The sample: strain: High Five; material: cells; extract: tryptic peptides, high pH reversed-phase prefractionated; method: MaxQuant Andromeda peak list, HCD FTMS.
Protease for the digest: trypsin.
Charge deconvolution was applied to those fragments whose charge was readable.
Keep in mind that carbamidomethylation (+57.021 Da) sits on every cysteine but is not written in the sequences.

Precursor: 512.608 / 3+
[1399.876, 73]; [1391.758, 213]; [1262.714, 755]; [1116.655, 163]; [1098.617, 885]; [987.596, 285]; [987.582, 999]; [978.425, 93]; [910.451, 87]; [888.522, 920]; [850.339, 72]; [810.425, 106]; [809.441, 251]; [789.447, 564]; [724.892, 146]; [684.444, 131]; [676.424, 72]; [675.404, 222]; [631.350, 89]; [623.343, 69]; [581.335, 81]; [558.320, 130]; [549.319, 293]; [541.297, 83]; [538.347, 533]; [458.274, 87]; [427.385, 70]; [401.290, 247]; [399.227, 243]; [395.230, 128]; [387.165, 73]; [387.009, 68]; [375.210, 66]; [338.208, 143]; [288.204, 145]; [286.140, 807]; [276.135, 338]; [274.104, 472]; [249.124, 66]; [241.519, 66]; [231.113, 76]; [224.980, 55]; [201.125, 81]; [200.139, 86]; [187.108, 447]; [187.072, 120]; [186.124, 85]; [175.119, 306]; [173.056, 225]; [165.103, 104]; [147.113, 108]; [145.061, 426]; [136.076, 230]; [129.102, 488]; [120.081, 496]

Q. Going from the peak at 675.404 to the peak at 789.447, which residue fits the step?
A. Peak-to-peak difference 114.043; matches asparagine (N), residue mass 114.043.

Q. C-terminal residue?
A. R (arginine).

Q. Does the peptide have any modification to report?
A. No reportable modification.

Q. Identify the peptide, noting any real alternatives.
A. SGEFQVVNHHLLR, very high

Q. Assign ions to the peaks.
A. 120.081 (imm. F), 145.061 (b2), 175.119 (y1), 187.072 (int(GE)), 274.104 (b3), 276.135 (int(FQ)), 288.204 (y2), 338.208 (y5++), 395.230 (y6++), 401.290 (y3), 538.347 (y4), 558.320 (y9++), 623.343 (y10-NH3++), 675.404 (y5), 724.892 (y12++), 789.447 (y6), 888.522 (y7), 987.582 (y8), 1098.617 (y9-NH3), 1262.714 (y10), 1391.758 (y11)

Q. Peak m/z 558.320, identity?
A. At m/z 558.320: y9++, corresponding to the last 9 residues (QVVNHHLLR), charge 2+.

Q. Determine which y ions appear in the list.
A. y1, y2, y3, y4, y5, y6, y7, y8, y9, y10, y11 and y12.

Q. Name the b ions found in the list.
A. b2 and b3.